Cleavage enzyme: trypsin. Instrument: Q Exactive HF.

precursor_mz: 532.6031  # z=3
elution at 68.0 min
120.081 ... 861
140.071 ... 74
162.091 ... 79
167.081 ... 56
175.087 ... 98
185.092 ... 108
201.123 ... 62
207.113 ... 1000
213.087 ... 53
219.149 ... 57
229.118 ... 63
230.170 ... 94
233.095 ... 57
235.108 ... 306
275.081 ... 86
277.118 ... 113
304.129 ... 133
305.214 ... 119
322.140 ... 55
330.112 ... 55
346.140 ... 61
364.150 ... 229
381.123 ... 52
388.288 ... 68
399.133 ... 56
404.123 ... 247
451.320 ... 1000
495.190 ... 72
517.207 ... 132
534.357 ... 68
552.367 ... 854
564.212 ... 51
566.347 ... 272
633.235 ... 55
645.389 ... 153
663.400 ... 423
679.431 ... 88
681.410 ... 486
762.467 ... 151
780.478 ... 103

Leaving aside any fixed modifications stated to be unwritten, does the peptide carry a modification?
Yes. To be listed: a TMTpro tag on K11.

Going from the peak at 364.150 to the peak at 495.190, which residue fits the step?
It works out to 131.040, which fits methionine (M) (residue mass 131.040).

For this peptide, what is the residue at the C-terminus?
Lysine (K)

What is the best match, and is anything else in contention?
1) SFEMSSFVETK[TMTpro] [very high]

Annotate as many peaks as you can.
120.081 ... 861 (immonium F)
140.071 ... 74 (?)
162.091 ... 79 (?)
167.081 ... 56 (?)
175.087 ... 98 (?)
185.092 ... 108 (?)
201.123 ... 62 (int VE-CO)
207.113 ... 1000 (a2)
213.087 ... 53 (?)
219.149 ... 57 (?)
229.118 ... 63 (int VE)
230.170 ... 94 (?)
233.095 ... 57 (?)
235.108 ... 306 (b2)
275.081 ... 86 (?)
277.118 ... 113 (int FE)
304.129 ... 133 (int SSF-H2O)
305.214 ... 119 (whole tag)
322.140 ... 55 (int SSF)
330.112 ... 55 (?)
346.140 ... 61 (b3-H2O)
364.150 ... 229 (b3)
381.123 ... 52 (?)
388.288 ... 68 (?)
399.133 ... 56 (?)
404.123 ... 247 (?)
451.320 ... 1000 (y1)
495.190 ... 72 (b4)
517.207 ... 132 (?)
534.357 ... 68 (y2-H2O)
552.367 ... 854 (y2)
564.212 ... 51 (b5-H2O)
566.347 ... 272 (?)
633.235 ... 55 (?)
645.389 ... 153 (?)
663.400 ... 423 (y3-H2O)
679.431 ... 88 (?)
681.410 ... 486 (y3)
762.467 ... 151 (y4-H2O)
780.478 ... 103 (y4)

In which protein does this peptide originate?
1-phosphatidylinositol 4,5-bisphosphate phosphodiesterase beta-1 (Plcb1, P10687), residues 564 to 574.

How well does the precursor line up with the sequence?
The m/z should be 532.6031 in theory, so the error is +0.1 ppm.